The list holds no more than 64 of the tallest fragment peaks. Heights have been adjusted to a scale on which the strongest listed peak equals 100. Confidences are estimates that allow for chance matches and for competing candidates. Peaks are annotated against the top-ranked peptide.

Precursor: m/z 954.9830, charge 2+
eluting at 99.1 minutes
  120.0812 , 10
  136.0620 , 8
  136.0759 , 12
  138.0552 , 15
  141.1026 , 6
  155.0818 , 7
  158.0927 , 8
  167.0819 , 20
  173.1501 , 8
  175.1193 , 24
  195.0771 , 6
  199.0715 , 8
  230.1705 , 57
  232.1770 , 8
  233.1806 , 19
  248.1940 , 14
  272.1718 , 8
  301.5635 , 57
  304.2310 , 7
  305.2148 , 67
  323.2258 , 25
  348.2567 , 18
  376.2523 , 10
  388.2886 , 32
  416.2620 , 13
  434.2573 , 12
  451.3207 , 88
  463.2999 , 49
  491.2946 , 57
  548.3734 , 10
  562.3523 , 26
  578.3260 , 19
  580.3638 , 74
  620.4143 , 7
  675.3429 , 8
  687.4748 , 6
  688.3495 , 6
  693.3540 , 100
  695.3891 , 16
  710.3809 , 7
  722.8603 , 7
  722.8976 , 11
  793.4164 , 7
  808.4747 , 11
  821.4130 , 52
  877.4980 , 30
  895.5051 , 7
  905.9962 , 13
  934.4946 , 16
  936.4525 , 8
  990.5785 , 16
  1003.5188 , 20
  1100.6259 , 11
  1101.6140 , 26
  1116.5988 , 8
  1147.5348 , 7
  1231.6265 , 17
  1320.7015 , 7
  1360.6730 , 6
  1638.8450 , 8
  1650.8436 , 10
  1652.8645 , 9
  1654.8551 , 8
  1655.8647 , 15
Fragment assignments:
305.2148	intact tag
451.3207	y1
463.2999	a1
491.2946	b1
562.3523	y2-H2O
578.3260	b2
580.3638	y2
675.3429	b3-H2O
693.3540	b3
695.3891	y3
793.4164	a4
808.4747	y4
821.4130	b4
877.4980	y5-H3PO4
905.9962	precursor-H3PO4^2
934.4946	b5
990.5785	y6-H3PO4
1003.5188	b6-H3PO4
1116.5988	b7-H3PO4
1231.6265	b8-H3PO4
1320.7015	y9-H3PO4
1360.6730	b9-H3PO4
Likeliest peptide: (tmtpro)-WSDQLS(ph)LDEK(tmtpro), probability 0.99
Calculated mass: 1907.9527 Da
Precursor mass error: -0.7 ppm
Bonds covered: 9 of 9
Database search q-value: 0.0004
Protein: WD repeat and FYVE domain-containing protein 3 (Wdfy3, Q6VNB8)
Location: 3316-3325

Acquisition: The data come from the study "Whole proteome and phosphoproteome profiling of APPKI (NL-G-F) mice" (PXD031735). Sampled organism(s): Mus musculus. The sample: material: brain. The proteins were cleaved with trypsin. Which instrument and fragmentation? Q Exactive HF and HCD.